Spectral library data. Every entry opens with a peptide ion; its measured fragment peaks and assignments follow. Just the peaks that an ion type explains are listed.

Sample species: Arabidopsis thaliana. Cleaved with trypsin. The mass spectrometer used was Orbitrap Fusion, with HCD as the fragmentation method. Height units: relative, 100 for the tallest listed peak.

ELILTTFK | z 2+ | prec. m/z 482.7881
```text
(86.096 100%) "immonium L/I"
(609.360 60%) "y5"
(215.139 57%) "a2"
(496.277 54%) "y4"
(722.446 34%) "y6"
(294.182 29%) "y2"
(395.231 19%) "y3"
(147.113 17%) "y1"
(243.133 17%) "b2"
(129.102 13%) "y1-H2O"
(227.176 10%) "int(LI)"
(591.349 10%) "y5-H2O"
(120.080 9%) "immonium F"
(225.121 8%) "b2-H2O"
```
Assignment confidence: very high